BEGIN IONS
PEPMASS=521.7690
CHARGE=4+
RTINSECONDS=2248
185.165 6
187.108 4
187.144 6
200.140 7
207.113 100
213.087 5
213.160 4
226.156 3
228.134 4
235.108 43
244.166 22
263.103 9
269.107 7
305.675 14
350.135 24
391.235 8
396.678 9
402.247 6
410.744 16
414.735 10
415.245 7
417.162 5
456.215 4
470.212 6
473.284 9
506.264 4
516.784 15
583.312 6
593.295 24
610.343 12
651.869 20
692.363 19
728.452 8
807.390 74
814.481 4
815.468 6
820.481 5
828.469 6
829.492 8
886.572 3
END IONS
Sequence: MHTLGHDFIPDPIHAGGLR
Match probability: 0.90
Close rivals: none in contention
Mods: none; Explained intensity: 18%; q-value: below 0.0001; Neutral mass: 2083.047 Da; Residues whose order the peaks leave open: M1-H2, T3-D7, P10-D11, P12-I13, G16-R19
Annotated peaks:
y4	402.247
y5	473.284
y6	610.343
y6^2	305.675
y8	820.481
y8^2	410.744
y10^2	516.784
b2	269.107
b7^2	396.678
b8^2	470.212
Apparently also in the isolation window: SFDVSDFPK (2+), giving b2 235.108, y2 244.166, b3 350.135, y3 391.235, y4 506.264, y5 593.295, y6 692.363, y7 807.390

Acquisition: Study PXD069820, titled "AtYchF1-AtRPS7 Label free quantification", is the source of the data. Organism of origin: Arabidopsis thaliana. Sample details: material: whole seedlings; time: 11 days old. Enzyme used for proteolysis: trypsin. Spectra from Orbitrap Fusion Lumos, fragmentation method HCD.